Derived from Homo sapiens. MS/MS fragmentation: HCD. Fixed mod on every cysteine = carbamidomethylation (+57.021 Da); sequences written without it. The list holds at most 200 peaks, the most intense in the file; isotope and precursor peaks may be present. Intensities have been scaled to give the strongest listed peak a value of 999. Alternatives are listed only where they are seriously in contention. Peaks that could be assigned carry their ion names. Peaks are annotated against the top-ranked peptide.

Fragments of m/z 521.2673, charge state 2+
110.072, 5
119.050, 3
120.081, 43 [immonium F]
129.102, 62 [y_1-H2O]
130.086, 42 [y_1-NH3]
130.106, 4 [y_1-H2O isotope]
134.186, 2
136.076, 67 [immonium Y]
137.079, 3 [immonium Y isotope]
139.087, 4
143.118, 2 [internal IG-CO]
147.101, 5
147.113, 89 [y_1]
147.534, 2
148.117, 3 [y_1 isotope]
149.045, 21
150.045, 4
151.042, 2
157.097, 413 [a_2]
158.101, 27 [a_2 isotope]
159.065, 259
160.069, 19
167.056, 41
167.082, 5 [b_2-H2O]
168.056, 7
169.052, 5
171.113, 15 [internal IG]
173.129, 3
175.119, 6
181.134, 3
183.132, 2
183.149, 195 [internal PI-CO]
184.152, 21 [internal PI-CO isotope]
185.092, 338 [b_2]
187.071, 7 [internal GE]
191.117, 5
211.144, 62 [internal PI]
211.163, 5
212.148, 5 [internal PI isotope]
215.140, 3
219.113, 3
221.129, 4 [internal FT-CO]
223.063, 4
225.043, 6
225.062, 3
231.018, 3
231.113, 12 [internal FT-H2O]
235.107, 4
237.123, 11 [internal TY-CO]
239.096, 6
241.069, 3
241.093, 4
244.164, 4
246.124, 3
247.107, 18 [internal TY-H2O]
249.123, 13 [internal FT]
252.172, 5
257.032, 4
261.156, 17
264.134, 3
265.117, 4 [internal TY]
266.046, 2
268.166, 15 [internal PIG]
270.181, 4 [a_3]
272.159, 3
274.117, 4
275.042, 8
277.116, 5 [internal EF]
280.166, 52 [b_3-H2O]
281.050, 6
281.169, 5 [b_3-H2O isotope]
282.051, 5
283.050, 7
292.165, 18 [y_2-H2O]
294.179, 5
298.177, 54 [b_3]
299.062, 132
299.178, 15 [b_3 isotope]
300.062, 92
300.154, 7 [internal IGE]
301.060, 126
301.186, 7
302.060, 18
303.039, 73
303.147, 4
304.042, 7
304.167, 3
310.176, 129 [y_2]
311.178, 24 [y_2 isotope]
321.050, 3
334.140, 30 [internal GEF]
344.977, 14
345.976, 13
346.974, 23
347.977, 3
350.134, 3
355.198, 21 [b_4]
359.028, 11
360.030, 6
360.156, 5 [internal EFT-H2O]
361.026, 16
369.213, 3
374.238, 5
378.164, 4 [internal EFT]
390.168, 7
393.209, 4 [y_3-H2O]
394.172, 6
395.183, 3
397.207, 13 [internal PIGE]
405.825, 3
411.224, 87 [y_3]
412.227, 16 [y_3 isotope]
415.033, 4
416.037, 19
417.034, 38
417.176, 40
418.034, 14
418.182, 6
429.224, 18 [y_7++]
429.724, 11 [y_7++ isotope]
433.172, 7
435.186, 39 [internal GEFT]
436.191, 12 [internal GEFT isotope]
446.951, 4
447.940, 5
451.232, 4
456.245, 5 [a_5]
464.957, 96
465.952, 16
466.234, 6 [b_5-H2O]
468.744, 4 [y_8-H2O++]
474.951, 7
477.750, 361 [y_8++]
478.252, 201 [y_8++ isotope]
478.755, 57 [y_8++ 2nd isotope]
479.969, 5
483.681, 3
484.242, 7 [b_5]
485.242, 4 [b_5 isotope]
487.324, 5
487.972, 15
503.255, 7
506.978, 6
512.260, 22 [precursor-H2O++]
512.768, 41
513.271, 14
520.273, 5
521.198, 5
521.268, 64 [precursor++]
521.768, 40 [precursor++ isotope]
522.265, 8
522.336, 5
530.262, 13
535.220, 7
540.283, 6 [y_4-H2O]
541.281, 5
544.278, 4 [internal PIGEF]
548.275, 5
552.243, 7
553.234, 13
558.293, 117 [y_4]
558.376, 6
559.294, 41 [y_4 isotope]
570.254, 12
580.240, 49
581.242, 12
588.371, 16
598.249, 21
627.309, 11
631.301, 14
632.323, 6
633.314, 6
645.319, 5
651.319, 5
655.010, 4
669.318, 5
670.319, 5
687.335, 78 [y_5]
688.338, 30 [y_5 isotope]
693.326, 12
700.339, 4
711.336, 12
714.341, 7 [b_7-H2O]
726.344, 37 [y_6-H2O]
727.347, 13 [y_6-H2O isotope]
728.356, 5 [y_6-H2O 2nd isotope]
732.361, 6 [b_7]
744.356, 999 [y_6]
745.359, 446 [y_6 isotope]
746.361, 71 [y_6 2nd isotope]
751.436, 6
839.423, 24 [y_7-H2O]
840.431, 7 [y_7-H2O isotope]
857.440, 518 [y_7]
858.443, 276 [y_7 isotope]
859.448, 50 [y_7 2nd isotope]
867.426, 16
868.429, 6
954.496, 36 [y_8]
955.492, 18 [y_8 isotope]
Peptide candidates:
- SPIGEFTYK (near certain)
PTMs: none; Theoretical neutral mass: 1040.5179 Da; Protein match: E-selectin (SELE, P16581); Residues: 446-454; Organism: Homo sapiens; Neutral mass: 1040.520 Da; Stretches of unproven order: none